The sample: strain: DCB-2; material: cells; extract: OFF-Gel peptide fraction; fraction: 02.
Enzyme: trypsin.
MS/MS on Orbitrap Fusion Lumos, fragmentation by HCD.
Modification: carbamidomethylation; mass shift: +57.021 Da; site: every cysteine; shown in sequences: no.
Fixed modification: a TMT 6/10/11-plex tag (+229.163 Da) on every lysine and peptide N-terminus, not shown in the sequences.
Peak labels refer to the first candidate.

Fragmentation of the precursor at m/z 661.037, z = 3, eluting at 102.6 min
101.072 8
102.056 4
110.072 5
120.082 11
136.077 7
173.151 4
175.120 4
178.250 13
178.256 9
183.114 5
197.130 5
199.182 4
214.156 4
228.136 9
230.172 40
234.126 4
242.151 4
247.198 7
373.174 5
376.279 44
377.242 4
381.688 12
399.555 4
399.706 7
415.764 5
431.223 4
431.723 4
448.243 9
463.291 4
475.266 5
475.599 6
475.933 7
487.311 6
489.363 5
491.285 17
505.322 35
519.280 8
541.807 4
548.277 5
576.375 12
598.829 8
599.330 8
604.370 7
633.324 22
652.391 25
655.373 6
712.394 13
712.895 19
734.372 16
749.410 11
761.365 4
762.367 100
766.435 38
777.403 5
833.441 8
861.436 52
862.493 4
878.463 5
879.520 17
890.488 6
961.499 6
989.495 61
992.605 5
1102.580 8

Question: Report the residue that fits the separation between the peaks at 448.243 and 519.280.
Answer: Between the peaks lies a gap of 71.037, matching alanine (A), for which the residue mass is 71.037.

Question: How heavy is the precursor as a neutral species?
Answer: 1980.089 Da, i.e. (m/z − 1.00728) × 3.

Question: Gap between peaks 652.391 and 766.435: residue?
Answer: The interval measures 114.044 and matches asparagine (N), residue mass 114.043.

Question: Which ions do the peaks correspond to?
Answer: y1 +K at 376.279, y2 +E at 505.322, y3 +F at 652.391, y4 +N at 766.435, y5 +I at 879.520, y6 +I at 992.605, b1 +W(diox) at 448.243, b2 +A at 519.280, b3 +N at 633.324, b4 +E at 762.367, b5 +V at 861.436, b6 +Q at 989.495, b7 +I at 1102.580, y2-H2O at 487.311, y4-NH3 at 749.410, y5-NH3 at 862.493, a2 at 491.285, a4 at 734.372, a5 at 833.441, a6 at 961.499, int QI-CO at 214.156, int VQ at 228.136, int QI at 242.151, immonium Q at 101.072, immonium E at 102.056, immonium F at 120.082, whole tag at 230.172

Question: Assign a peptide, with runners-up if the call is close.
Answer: W(diox)ANEVQIINFEK (90%)